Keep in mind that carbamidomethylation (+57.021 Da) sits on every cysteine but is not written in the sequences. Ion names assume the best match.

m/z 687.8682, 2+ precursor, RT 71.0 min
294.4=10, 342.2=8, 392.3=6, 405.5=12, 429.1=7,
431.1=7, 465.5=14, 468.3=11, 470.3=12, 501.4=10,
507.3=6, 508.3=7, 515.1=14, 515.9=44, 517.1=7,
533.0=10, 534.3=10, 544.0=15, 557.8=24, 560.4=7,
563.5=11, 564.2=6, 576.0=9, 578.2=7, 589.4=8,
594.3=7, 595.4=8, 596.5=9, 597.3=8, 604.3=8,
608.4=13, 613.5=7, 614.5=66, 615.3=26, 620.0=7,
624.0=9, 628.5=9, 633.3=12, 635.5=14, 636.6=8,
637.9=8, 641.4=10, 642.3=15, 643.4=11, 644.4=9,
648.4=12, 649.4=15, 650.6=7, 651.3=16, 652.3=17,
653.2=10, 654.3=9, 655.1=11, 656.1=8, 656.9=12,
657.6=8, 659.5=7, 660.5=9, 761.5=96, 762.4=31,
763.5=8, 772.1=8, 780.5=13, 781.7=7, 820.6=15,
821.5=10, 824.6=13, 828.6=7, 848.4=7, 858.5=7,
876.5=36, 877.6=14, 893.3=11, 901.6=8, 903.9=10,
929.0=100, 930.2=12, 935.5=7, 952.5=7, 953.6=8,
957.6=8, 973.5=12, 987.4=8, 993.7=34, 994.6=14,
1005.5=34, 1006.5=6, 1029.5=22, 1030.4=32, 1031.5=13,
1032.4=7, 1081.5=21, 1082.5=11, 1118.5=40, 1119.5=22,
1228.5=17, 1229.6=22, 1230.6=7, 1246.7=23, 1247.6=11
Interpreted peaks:
  294.4 y2+
  761.5 y6+
  876.5 y7+
  1005.5 y8+
  1118.5 y9+
  1246.7 y10+
  624.0 y10++
  824.6 b7+
  952.5 b8+
  1081.5 b9+
  1228.5 b10+
  858.5 y7-H2O+
  987.4 y8-H2O+
  1229.6 y10-NH3+
  935.5 b8-NH3+
  342.2 a3+
  762.4 y6+ M+1
  877.6 y7+ M+1
  1006.5 y8+ M+1
  1082.5 b9+ M+1
  1119.5 y9+ M+1
  1230.6 y10-NH3+ M+1
  1247.6 y10+ M+1
Suggested sequence: KQLEDPIQEFK
Certainty: 0.99
Runners-up: -
Mods: none
Elemental formula: C62H99N15O20
Calculated monoisotopic mass: 1373.7191 Da
Mass error: +2.0 ppm
Explained intensity: 31%
Bond coverage: 9 of 10
Protein match: Endoplasmic reticulum protein 44, isoform A (ERp44, Q95TL8)
Position in protein: 142-152
Taxon: Drosophila melanogaster

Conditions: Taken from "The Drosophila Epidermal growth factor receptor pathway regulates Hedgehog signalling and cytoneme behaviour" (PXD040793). Taxon: Drosophila melanogaster. Conditions of this sample: material: whole larvae; genotype: act-Gal4, Gal80ts > UAS-Ihog-RFP; treatment: RFP-Trap pull-down of Ihog-RFP; time: 18 h transgene expression; extract: RFP-Trap immunoprecipitate. The digestion used trypsin. Acquired on LTQ Orbitrap Velos with CID. Fragment tolerance: 0.5 m/z.